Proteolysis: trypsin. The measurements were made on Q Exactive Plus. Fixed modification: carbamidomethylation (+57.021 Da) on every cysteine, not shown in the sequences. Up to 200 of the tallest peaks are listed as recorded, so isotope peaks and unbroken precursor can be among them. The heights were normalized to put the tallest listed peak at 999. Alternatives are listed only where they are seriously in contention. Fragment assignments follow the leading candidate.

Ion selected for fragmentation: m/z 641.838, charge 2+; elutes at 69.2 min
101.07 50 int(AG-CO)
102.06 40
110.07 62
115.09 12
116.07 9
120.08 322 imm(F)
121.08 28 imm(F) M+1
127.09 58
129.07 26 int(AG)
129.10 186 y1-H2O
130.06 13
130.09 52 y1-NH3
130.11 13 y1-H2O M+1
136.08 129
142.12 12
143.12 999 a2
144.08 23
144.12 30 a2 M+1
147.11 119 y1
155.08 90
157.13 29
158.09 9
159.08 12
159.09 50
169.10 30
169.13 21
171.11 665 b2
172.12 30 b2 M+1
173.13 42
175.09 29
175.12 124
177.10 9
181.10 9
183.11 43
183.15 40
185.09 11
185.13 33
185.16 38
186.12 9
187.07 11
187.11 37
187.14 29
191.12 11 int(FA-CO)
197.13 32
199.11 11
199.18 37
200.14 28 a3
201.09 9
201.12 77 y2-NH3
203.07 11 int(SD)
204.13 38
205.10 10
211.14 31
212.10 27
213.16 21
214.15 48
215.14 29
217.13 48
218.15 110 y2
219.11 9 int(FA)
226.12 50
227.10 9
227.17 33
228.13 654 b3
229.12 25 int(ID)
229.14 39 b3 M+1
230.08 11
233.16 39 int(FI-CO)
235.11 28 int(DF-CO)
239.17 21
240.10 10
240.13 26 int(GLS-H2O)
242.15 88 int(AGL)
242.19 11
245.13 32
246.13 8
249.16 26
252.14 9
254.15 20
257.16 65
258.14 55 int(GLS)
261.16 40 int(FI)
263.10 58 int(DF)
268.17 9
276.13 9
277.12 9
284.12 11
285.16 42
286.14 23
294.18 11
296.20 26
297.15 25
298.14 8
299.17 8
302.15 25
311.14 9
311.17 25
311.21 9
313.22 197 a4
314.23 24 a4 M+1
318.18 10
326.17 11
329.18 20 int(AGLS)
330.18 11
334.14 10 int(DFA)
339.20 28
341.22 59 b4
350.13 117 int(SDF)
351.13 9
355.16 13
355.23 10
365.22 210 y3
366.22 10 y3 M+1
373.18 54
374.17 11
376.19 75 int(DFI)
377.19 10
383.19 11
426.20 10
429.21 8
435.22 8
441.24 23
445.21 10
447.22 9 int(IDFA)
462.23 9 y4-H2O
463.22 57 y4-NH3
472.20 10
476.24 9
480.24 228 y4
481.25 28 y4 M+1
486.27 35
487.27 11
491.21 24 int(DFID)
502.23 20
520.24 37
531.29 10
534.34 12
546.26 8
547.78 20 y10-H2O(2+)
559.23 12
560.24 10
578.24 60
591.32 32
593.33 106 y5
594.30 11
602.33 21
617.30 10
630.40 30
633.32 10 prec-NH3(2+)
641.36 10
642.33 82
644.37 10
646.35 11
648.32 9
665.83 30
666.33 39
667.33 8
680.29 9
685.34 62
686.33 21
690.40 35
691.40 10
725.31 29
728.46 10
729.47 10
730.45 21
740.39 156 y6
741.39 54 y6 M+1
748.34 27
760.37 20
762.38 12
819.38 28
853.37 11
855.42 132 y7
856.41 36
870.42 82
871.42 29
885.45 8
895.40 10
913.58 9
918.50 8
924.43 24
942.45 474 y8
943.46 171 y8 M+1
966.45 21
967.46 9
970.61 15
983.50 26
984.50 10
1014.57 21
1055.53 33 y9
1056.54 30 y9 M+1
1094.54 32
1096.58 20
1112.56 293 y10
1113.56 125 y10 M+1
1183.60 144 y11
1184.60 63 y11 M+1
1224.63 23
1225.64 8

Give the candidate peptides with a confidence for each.
VAGLSDFIDFAK, 99%